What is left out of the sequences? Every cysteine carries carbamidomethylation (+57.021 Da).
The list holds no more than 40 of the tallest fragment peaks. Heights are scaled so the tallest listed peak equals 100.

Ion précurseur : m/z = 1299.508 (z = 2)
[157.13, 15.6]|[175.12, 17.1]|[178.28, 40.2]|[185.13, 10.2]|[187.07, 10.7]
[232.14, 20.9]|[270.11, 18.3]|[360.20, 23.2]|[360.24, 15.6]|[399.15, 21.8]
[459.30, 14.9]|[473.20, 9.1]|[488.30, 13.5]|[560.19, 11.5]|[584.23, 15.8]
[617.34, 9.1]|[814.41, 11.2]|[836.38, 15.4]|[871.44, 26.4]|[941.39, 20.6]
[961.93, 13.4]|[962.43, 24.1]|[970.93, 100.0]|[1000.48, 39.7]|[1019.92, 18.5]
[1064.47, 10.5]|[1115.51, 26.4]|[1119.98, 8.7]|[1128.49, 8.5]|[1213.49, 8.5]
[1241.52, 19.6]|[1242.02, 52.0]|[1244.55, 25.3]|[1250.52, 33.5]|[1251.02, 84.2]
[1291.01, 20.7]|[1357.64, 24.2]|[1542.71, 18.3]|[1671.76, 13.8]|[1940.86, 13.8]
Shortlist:
  EDEGEPGDEGQLEDEGS[+79.9663]QEKQGR 99%
Modifications: phosphorylation on S17 | Chemical formula: C98H153N30O51P | Measured neutral mass: 2597.001 Da | Residues the ladder does not order: E1-E5, P6-E13, D14-Q18
Marked peaks: y18-H3PO4²⁺ 970.93; precursor-H3PO4²⁺ M+1 1251.02; y9-H3PO4 1000.48; precursor-H3PO4²⁺ 1250.52; y8-H3PO4 871.44; y10-H3PO4 1115.51; y11-H3PO4 1244.55; y12-H3PO4 1357.64; y3 360.20; EPGD internal 399.15; y2 232.14; precursor-NH3²⁺ 1291.01; y18²⁺ 1019.92; PGD internal 270.11; y14-H3PO4 1542.71; y1 175.12; PGDEGQ internal 584.23; y15-H3PO4²⁺ 836.38; y15-H3PO4 1671.76; y18-H3PO4 1940.86; y4 488.30; b5 560.19; y7-H3PO4 814.41; EG internal 187.07; y5 617.34; y21-H3PO4²⁺ 1128.49; y10 1213.49

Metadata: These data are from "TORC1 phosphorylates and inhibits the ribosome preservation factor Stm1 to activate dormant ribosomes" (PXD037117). The study covers Saccharomyces cerevisiae and Homo sapiens. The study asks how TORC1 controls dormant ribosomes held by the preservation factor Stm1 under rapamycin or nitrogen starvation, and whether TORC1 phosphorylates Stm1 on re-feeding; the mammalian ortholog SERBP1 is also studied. The sample: extract: phosphopeptides (Fe(III)-IMAC enrichment). These spectra were measured on Orbitrap Fusion Lumos.